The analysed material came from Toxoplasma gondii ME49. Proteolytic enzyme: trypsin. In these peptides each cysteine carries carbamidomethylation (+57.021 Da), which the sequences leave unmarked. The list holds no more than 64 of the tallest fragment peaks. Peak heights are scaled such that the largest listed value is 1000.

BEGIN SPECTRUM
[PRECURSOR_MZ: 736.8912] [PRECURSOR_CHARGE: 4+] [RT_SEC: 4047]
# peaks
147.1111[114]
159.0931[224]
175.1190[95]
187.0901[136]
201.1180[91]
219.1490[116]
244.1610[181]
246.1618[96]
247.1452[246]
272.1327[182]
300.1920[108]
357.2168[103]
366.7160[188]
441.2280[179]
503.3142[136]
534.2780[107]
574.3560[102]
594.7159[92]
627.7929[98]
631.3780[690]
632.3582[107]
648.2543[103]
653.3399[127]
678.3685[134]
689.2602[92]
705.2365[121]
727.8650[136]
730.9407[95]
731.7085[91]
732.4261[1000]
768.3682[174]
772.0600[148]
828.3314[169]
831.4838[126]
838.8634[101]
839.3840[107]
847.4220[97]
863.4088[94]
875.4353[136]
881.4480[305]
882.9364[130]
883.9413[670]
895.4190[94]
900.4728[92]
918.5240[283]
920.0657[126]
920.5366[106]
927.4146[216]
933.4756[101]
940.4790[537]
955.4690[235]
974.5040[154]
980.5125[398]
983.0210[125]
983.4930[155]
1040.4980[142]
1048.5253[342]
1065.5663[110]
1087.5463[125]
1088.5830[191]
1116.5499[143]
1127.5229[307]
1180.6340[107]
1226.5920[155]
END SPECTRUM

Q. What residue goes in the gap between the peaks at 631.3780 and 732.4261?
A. Difference 101.0481, in line with threonine (T) (residue mass 101.0477).

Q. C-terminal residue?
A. K, that is, lysine.

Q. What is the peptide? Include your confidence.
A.
* DAPNRVDIVSLDDNKNIFSVTGASAVVK (confident)

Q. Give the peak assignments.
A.
y1 147.1111
internal-IVS 300.1920
y8++ 366.7160
b8++ 441.2280
y5 503.3142
b10++ 534.2780
y6 574.3560
y7 631.3780
b6 653.3399
y8 732.4261
b7 768.3682
b21+++ 772.0600
y9 831.4838
b16-NH3++ 875.4353
b8 881.4480
b16++ 883.9413
y10 918.5240
b27+++ 933.4756
b17++ 940.4790
y19-NH3++ 974.5040
b9 980.5125
y19++ 983.0210
b19-H2O++ 1048.5253
b11 1180.6340

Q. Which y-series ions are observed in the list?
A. y1, y5, y6, y7, y8, y9, y10 and y19.